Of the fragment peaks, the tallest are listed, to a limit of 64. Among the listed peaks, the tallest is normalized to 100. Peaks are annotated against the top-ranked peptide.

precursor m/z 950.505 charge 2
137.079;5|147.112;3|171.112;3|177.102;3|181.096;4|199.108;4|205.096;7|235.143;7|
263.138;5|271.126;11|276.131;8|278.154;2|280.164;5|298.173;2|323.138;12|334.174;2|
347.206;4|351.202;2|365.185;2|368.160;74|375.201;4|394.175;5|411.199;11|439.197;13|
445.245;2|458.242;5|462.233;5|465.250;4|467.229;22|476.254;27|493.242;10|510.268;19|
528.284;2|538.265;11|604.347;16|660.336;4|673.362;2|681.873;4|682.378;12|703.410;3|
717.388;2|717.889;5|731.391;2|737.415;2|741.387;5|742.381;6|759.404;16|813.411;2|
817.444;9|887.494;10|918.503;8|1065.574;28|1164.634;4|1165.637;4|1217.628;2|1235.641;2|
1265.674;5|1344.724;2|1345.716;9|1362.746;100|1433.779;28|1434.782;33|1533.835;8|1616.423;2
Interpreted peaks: 147.112: y(1) | 278.154: y(2) | 476.254: y(4) | 604.347: y(5) | 703.410: y(6) | 918.503: y(8) | 1065.574: y(9) | 1164.634: y(10) | 1265.674: y(11) | 1362.746: y(12) | 681.873: y(12)++ | 1433.779: y(13) | 717.388: y(13)++ | 205.096: b(2) | 368.160: b(3) | 467.229: b(4) | 538.265: b(5) | 458.242: y(4)-H2O | 1344.724: y(12)-H2O | 1345.716: y(12)-NH3 | 673.362: y(12)-NH3++ | 177.102: a(2) | 510.268: a(5) | 171.112: internal-VA | 181.096: internal-PT-H2O | 199.108: internal-PT | 235.143: internal-YV-CO | 263.138: internal-YV | 280.164: internal-PTV-H2O | 298.173: internal-PTV | 334.174: internal-YVA | 445.245: internal-PTVF | 462.233: internal-VFTN | 660.336: internal-PTVFTN | 1165.637: y(10) iso1 | 1434.782: y(13) iso1
Peptide: GFYVAPTVFTNVKPTMK - 99%
Elemental formula: C90H138N20O23S
Monoisotopic mass: 1898.9964 Da
Bonds covered: 13 of 16
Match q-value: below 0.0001
Source protein: aldehyde dehydrogenase (NAD(+)) (SMACR_06449, A0A8S8ZH80)
Position in protein: 426-442
Precursor neutral mass: 1898.995 Da

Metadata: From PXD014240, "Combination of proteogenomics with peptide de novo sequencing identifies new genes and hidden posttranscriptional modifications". The analysed material came from Sordaria macrospora. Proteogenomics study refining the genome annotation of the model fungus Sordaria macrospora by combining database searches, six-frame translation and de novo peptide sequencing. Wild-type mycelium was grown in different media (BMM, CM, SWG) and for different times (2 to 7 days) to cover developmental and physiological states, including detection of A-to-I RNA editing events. The sample: strain: R19027 (wild type); genotype: wild type; genome: PRJNA391581; material: mycelium; time: 7 days; medium: BMM liquid medium; method: trypsin digestion, pH 8. Protease: trypsin.